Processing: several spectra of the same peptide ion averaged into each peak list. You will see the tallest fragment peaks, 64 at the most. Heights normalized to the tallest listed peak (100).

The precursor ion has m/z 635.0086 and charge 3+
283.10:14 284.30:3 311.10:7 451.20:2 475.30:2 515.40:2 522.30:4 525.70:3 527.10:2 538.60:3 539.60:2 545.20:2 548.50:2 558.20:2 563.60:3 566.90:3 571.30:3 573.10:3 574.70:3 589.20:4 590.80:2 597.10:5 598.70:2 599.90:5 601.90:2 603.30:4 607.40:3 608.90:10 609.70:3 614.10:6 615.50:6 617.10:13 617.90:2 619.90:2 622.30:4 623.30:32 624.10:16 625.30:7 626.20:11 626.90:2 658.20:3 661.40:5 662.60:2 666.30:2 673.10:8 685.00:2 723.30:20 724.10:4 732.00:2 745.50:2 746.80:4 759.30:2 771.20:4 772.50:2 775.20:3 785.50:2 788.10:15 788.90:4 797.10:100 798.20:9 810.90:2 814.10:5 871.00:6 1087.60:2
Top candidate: YFFTVITQNKPIEFR
Match confidence: 0.99
PTMs: none | Monoisotopic mass: 1902.0040 Da | From protein: Pleckstrin homology domain protein opy1 (opy1, Q96WV2) | Location: 297-311 | Taxon: Schizosaccharomyces pombe
Marked peaks:
451.20 y3+
661.40 y5+
566.90 y9++
623.30 y10++
673.10 y11++
723.30 y12++
797.10 y13++
311.10 b2+
658.20 b5+
788.10 y13-H2O++
283.10 a2+
662.60 y5+ iso1

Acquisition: Sample origin: Schizosaccharomyces pombe. Acquired with CID fragmentation. MS2 resolution: low (0.5 m/z tolerance).